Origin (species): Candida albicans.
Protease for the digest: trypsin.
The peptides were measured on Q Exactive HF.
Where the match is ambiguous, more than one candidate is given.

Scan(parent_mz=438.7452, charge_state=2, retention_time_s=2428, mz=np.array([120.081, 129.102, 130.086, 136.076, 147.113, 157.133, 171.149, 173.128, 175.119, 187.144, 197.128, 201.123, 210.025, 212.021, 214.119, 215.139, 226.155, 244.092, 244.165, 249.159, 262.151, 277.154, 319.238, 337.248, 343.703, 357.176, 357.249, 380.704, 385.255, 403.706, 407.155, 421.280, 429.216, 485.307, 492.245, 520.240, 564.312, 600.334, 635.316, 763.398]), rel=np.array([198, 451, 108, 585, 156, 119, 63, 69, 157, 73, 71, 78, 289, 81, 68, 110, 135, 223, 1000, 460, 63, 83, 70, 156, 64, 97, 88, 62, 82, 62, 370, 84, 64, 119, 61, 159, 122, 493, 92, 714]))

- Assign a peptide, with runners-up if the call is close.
  IYDQIPK
Confidence: 99%

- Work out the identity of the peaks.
  129.102 -> y1-H2O, 130.086 -> y1-NH3, 136.076 -> immonium Y, 147.113 -> y1, 226.155 -> y2-H2O, 244.092 -> internal DQ, 244.165 -> y2, 249.159 -> a2, 277.154 -> b2, 357.176 -> internal DQI, 357.249 -> y3, 407.155 -> internal YDQ, 485.307 -> y4, 492.245 -> a4, 520.240 -> b4, 600.334 -> y5, 763.398 -> y6

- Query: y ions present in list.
  y1, y2, y3, y4, y5 and y6.

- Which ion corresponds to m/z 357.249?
  The peak at m/z 357.249 comes from y3, that is, the last 3 residues (IPK), charge 1+.

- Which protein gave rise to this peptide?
  Secreted hemophore CSA2 (CSA2, Q5A0X8), residues 55 to 61.

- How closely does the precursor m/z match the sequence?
  m/z calculated: 438.7449. Resulting error: +0.7 ppm.